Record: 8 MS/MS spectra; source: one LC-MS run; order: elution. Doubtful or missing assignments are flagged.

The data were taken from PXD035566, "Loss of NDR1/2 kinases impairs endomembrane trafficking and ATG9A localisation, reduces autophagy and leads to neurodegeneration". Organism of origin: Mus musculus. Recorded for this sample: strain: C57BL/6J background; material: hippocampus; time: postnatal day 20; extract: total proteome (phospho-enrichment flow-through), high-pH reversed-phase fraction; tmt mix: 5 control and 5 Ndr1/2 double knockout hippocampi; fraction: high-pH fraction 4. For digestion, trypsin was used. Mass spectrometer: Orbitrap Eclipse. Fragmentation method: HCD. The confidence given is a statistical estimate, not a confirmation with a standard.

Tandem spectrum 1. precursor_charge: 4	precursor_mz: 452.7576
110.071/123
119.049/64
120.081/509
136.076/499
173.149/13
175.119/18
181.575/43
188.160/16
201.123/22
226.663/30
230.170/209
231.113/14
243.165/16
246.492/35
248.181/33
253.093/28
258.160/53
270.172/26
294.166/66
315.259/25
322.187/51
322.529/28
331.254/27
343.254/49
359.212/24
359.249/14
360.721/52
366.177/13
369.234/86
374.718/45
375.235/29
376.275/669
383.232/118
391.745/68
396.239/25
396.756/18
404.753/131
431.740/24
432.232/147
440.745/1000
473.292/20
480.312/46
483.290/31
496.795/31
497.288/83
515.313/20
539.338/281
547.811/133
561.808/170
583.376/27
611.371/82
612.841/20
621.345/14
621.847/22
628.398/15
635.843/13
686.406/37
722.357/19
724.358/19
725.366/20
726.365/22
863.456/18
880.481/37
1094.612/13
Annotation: y1 +K(+229.16) = 376.275, y2 +Y = 539.338, y2(2+) = 270.172, y3 +F = 686.406, b1 +(+229.16)-E = 359.212, b2 +R = 515.313, b2(2+) = 258.160, b3 +L = 628.398, b4(2+) +H = 383.232, b5 +D = 880.481, b5(2+) = 440.745, b5(3+) = 294.166, b6(2+) +I = 497.288, b7(2+) +E = 561.808, y1-NH3 = 359.249, b3-NH3 = 611.371, b4-NH3(2+) = 374.718, b5-NH3 = 863.456, b5-H2O(2+) = 431.740, b5-NH3(2+) = 432.232, internal HD = 253.093, internal LHD = 366.177, immonium H = 110.071, immonium F = 120.081, immonium Y = 136.076, intact tag = 230.170
Candidate: (+229.16)-ERLHDIEFYK(+229.16)
Conf.: very high
Modifications: a TMT 6/10/11-plex tag on the N-terminus and a TMT 6/10/11-plex tag on K10
Matched intensity: 76%

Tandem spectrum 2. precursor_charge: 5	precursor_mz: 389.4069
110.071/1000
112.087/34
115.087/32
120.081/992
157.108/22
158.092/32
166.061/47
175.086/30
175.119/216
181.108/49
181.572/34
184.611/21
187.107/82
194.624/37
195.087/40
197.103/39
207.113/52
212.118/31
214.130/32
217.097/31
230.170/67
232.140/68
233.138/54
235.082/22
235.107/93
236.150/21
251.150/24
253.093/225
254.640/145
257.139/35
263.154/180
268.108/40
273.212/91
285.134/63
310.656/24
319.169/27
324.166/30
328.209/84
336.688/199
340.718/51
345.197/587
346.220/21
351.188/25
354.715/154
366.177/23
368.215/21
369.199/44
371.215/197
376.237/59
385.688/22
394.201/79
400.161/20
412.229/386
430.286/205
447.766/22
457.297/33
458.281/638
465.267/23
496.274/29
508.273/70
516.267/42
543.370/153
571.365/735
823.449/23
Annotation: y1 +R = 175.119, y3(2+) +GR = 194.624, y4(2+) +H = 263.154, y5(2+) +F = 336.688, y6(2+) +D = 394.201, b1 +(+229.16)-D = 345.197, b2 +L = 458.281, b3 +I = 571.365, b4(2+) +H = 354.715, b5 +D = 823.449, b5(2+) = 412.229, y1-H2O = 157.108, y1-NH3 = 158.092, y3-NH3 = 371.215, y4-NH3 = 508.273, y4-NH3(2+) = 254.640, y6-NH3(2+) = 385.688, b7-H2O(2+) = 496.274, a2 = 430.286, a3 = 543.370, internal VS = 187.107, internal HG = 195.087, internal SF-CO = 207.113, internal GR = 214.130, internal SF-H2O = 217.097, internal SF = 235.107, internal IH = 251.150, internal HD = 253.093, internal FH-CO = 257.139, internal FH = 285.134, internal HGR = 351.188, internal IHD = 366.177, internal DFH = 400.161, immonium H = 110.071, immonium R-NH3 = 112.087, immonium F = 120.081, intact tag = 230.170
Candidate: (+229.16)-DLIHDVSFDFHGRR
Conf.: very high
Modifications: a TMT 6/10/11-plex tag on the N-terminus
Matched intensity: 87%

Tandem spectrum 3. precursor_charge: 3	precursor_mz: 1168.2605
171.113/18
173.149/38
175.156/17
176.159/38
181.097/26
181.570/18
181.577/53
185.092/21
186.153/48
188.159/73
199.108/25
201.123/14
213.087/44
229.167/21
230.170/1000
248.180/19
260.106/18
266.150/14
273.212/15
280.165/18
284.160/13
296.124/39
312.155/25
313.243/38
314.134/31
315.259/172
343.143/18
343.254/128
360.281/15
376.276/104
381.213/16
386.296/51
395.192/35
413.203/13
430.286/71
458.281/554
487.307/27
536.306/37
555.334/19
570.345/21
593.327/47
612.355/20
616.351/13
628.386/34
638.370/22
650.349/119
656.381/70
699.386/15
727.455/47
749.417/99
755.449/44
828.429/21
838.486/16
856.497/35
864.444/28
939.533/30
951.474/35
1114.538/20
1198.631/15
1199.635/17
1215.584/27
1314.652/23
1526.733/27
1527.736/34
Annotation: y1 +K(+229.16) = 376.276, y2 +C(+57.02) = 536.306, y3 +G = 593.327, y4 +G = 650.349, y5 +V = 749.417, y6 +D = 864.444, y7 +S = 951.474, y8 +Y = 1114.538, y9 +T = 1215.584, y10 +V = 1314.652, y12 +PD = 1526.733, b1 +(+229.16)-I = 343.254, b2 +D = 458.281, b3 +P = 555.334, b4 +T = 656.381, b5 +V = 755.449, b6 +T = 856.497, b4-H2O = 638.370, b6-H2O = 838.486, b7-CH4SO = 939.533, b9-CH4SO = 1198.631, a1 = 315.259, a2 = 430.286, a4 = 628.386, a5 = 727.455, internal PT-CO = 171.113, internal PT-H2O = 181.097, internal DP-CO = 185.092, internal PT = 199.108, internal TV = 201.123, internal DP = 213.087, internal MQ = 260.106, internal DPT-H2O = 296.124, internal PDV = 312.155, internal DPT = 314.134, internal DPTV = 413.203, internal EK(+229.16) = 487.307, internal K(+229.16)PD = 570.345, internal EEK(+229.16) = 616.351, internal EK(+229.16)PD = 699.386, intact tag = 230.170, b9-CH4SO iso1 = 1199.635, y12 iso1 = 1527.736
Candidate: (+229.16)-IDPTVTM(+15.99)MQVEEK(+229.16)PDVTYSDVGGC(+57.02)K(+229.16)
Conf.: low
Other candidates: (+229.16)-IDPTVTMM(+15.99)QVEEK(+229.16)PDVTYSDVGGC(+57.02)K(+229.16), low
The doubt is over which residue is modified.

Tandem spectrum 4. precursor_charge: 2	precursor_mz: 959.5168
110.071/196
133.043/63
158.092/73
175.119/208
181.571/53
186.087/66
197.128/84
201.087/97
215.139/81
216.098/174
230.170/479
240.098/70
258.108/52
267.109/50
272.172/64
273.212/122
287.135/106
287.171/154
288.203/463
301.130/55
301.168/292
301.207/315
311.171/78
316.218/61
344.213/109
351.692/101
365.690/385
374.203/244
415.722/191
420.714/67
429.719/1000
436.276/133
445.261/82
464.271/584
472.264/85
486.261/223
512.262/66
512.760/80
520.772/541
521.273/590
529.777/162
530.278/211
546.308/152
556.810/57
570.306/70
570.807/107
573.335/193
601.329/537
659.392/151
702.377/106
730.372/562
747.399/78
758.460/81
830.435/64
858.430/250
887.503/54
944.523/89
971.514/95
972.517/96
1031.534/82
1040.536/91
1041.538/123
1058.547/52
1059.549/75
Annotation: y1 +R = 175.119, y2 +L = 288.203, y9 = 1031.534, b1 +(+229.16)-N = 344.213, b2 +T = 445.261, b3 +T = 546.308, b4 +L = 659.392, b5 +V = 758.460, b6 +E = 887.503, b7 +G = 944.523, y1-NH3 = 158.092, a1 = 316.218, immonium C(cam) = 133.043, intact tag = 230.170
Candidate: (+229.16)-NTTLVEGANLC(+57.02)LDLR
Conf.: high
Modifications: a TMT 6/10/11-plex tag on the N-terminus and carbamidomethylation on C11
Matched intensity: 19%

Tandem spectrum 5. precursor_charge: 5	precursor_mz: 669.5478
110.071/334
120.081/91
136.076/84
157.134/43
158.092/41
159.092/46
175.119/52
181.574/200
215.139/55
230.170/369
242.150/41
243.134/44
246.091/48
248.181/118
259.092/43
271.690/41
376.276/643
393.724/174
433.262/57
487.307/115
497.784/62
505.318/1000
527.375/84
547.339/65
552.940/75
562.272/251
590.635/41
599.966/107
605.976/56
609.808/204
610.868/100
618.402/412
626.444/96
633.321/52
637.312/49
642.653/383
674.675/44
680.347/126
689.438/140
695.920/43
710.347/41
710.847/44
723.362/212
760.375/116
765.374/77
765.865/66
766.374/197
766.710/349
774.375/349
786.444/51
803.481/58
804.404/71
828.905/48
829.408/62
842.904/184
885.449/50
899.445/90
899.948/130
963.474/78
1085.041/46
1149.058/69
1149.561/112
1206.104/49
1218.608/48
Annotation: y1 +K(+229.16) = 376.276, y2 +E = 505.318, y3 +L = 618.402, y4 +A = 689.438, y5 +N = 803.481, b2(2+) +(+229.16)-RR = 271.690, b4 +ED = 786.444, b4(2+) = 393.724, b8 = 1218.608, b8(2+) = 609.808, b10(2+) +NS = 710.347, b11(2+) +Q = 774.375, b12(2+) +H = 842.904, b12(3+) = 562.272, b13(2+) +L = 899.445, b13(3+) = 599.966, b14(2+) +Q = 963.474, b14(3+) = 642.653, b15(3+) +I = 680.347, b16(3+) +E = 723.362, b17(2+) +E = 1149.058, b17(3+) = 766.374, y2-H2O = 487.307, b11-H2O(2+) = 765.374, b11-NH3(2+) = 765.865, internal IE-CO = 215.139, internal LQ = 242.150, internal IE = 243.134, internal MN = 246.091, internal EE = 259.092, immonium H = 110.071, intact tag = 230.170, b10(2+) iso1 = 710.847, b17(3+) iso1 = 766.710, b13(2+) iso1 = 899.948, b17(2+) iso1 = 1149.561
Candidate: (+229.16)-RREDSMVDNSQHLQIEELMNALEK(+229.16)
Conf.: very high
Modifications: a TMT 6/10/11-plex tag on the N-terminus and a TMT 6/10/11-plex tag on K24
Matched intensity: 77%

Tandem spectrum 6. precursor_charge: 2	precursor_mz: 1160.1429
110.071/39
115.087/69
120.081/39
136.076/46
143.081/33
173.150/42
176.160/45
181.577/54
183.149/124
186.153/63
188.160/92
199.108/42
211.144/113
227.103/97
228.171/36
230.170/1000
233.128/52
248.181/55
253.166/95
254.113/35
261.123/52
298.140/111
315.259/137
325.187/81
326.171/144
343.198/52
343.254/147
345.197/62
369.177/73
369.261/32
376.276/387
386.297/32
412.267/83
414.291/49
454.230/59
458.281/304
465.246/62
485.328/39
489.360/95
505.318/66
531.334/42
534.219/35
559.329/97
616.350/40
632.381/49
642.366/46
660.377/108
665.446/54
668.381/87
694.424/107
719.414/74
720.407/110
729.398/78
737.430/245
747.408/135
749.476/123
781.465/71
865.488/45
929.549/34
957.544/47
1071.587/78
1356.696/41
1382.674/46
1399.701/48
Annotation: y1 +K(+229.16) = 376.276, y2 +E = 505.318, y3 +Y = 668.381, y4 +L = 781.465, b1 +(+229.16)-I = 343.254, b2 +D = 458.281, b3 +T = 559.329, b4 +T = 660.377, b5 +S = 747.408, b7 +PL = 957.544, b8 +N = 1071.587, b4-H2O = 642.366, b5-H2O = 729.398, a1 = 315.259, a3 = 531.334, a4 = 632.381, a5 = 719.414, a7 = 929.549, internal PEA = 298.140, internal PLN = 325.187, internal PEAA = 369.177, internal LNPE = 454.230, immonium Y = 136.076, intact tag = 230.170
Candidate: (+229.16)-IDTTSPLNPEAAVLYEK(+229.16)
Conf.: very high
Modifications: a TMT 6/10/11-plex tag on the N-terminus and a TMT 6/10/11-plex tag on K17
Matched intensity: 55%

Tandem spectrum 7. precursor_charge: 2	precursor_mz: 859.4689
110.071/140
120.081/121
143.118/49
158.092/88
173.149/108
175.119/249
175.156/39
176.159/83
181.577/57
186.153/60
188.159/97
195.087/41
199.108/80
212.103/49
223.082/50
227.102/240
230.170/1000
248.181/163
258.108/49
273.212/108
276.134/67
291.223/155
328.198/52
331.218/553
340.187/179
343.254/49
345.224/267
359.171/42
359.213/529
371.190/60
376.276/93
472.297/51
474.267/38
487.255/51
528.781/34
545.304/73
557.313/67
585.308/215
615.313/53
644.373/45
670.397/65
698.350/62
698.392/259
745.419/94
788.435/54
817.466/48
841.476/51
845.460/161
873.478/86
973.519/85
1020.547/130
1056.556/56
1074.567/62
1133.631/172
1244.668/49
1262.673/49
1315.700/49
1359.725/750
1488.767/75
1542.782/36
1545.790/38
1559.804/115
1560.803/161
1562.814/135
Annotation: y1 +R = 175.119, y3 +GL = 345.224, y4 +E = 474.267, y5 +A = 545.304, y6 +V = 644.373, y7 +T = 745.419, y8 +Q = 873.478, y9 +F = 1020.547, y10 +L = 1133.631, y11 +E = 1262.673, y12 +P = 1359.725, b1 +(+229.16)-E = 359.213, b3 +PE = 585.308, b4 +L = 698.392, b5 +F = 845.460, b6 +Q = 973.519, b7 +T = 1074.567, b9 +VA = 1244.668, y1-NH3 = 158.092, y3-NH3 = 328.198, b7-H2O = 1056.556, a1 = 331.218, a3 = 557.313, a4 = 670.397, a5 = 817.466, internal PE-CO = 199.108, internal PE = 227.102, internal AEG = 258.108, internal FQ = 276.134, internal PEL = 340.187, internal AEGL = 371.190, internal PELF = 487.255, internal PELFQ = 615.313, immonium F = 120.081, intact tag = 230.170
Candidate: (+229.16)-EPELFQTVAEGLR
Conf.: very high
Modifications: a TMT 6/10/11-plex tag on the N-terminus
Matched intensity: 73%

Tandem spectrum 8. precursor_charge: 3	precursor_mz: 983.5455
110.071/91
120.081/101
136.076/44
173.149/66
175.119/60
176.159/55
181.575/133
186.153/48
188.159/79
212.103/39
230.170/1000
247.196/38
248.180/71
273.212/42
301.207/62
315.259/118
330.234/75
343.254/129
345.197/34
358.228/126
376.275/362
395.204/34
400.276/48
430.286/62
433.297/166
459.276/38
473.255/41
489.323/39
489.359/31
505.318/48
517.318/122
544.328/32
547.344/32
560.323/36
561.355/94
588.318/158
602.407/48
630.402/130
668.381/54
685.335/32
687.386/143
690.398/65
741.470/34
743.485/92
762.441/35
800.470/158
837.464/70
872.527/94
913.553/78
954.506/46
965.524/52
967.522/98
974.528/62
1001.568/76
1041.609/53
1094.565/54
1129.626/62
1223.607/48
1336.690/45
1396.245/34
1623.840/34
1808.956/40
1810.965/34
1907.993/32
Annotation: y1 +K(+229.16) = 376.275, y2 +E = 505.318, y3 +Y = 668.381, y13 = 1810.965, y14 +P = 1907.993, y14(2+) = 954.506, b1 +(+229.16)-Q = 358.228, b2 +T = 459.276, b3 +E = 588.318, b4 +V = 687.386, b5 +L = 800.470, b6 +L = 913.553, b7 +Q = 1041.609, a1 = 330.234, a3 = 560.323, immonium F = 120.081, immonium Y = 136.076, intact tag = 230.170
Candidate: (+229.16)-QTEVLLQPNPSARVEEFLYEK(+229.16)
Conf.: very high
Modifications: a TMT 6/10/11-plex tag on the N-terminus and a TMT 6/10/11-plex tag on K21
Matched intensity: 47%